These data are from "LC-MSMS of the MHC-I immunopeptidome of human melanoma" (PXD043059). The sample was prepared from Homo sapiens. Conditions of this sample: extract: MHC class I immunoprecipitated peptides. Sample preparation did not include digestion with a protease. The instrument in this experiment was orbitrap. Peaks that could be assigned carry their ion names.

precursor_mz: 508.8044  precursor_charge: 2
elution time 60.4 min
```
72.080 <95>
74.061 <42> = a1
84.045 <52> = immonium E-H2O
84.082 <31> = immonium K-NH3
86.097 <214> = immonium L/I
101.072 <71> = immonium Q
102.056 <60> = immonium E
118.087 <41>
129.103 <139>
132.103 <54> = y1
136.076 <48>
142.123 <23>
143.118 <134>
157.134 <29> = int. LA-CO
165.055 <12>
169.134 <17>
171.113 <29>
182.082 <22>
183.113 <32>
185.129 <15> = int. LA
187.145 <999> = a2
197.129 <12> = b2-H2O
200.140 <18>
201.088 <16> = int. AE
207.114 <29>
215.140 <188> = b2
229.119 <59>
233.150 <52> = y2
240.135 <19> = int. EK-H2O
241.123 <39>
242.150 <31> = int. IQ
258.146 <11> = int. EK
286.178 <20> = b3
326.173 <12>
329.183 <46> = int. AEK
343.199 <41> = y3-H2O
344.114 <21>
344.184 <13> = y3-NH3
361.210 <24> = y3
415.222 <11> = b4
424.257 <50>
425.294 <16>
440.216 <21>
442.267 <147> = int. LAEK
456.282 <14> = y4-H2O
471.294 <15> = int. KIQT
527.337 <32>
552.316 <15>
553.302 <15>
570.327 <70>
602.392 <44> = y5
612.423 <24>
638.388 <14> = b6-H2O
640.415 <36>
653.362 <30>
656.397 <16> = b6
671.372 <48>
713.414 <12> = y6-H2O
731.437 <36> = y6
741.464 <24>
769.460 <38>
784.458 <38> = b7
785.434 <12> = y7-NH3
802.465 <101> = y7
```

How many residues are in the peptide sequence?
It contains 9 residues.

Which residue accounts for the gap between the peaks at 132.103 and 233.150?
The spacing comes out at 101.047. That corresponds to threonine (T), residue mass 101.048.

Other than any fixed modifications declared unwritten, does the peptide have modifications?
None to report.

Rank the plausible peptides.
* TLAEKIQTI (prob. 99%)